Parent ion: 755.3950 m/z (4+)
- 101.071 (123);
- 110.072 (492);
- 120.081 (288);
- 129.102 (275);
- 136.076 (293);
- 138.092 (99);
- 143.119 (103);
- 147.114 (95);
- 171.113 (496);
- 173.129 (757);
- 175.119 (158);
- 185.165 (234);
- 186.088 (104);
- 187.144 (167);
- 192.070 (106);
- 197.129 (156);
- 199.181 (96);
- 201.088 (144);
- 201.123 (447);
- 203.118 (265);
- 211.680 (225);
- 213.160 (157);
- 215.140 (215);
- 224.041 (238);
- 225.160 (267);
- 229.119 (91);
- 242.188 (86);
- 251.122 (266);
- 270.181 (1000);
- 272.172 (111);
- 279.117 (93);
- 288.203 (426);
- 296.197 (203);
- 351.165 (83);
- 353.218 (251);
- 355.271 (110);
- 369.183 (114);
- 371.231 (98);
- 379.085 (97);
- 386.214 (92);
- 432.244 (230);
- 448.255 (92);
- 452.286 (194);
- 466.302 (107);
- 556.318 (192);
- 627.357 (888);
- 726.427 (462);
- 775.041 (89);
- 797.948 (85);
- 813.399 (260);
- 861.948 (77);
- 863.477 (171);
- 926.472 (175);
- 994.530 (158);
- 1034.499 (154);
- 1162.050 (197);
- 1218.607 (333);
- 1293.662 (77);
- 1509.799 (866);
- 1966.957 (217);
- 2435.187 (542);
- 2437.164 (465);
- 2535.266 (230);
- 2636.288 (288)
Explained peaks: 175.119 is y1 +R, 272.172 is y2 +P, 386.214 is y3 +N, 556.318 is y5 +AV, 627.357 is y6 +A, 726.427 is y7 +V, 863.477 is y8 +H, 432.244 is y8++, 994.530 is y9 +M, 1293.662 is y12 +DIA, 861.948 is y16++, 926.472 is y17++ +E, 1966.957 is y18 +D, 1034.499 is y19++ +T, 1162.050 is y22++ +N[-17.0265]GT, 775.041 is y22+++, 1218.607 is y23++ +L, 2535.266 is y24 +V, 2636.288 is y25 +T, 171.113 is b2 +IG, 270.181 is b3 +V, 369.183 is y3-NH3, 466.302 is b5-H2O, 143.119 is a2, 242.188 is a3, 173.129 is internal-TV-CO, 185.165 is internal-VL-CO, 187.144 is internal-LT-CO, 197.129 is internal-LT-H2O, 201.123 is internal-TV, 213.160 is internal-VL, 215.140 is internal-LT, 229.119 is internal-DI, 371.231 is internal-GVLT, 110.072 is imm(H)
Rank 1: IGVLTVLN[-17.0265]GTTDEETAKDIAMHVAAVNPR
Estimated probability: 0.70

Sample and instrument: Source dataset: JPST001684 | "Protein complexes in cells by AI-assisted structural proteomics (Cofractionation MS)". The biological material was derived from Bacillus subtilis subsp. subtilis str. 168. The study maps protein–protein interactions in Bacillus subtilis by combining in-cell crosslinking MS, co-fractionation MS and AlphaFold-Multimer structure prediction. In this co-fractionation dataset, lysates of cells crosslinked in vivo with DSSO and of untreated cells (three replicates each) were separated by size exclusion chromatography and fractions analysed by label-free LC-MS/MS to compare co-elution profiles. Proteolysis was carried out with trypsin. Instrument used: Q Exactive.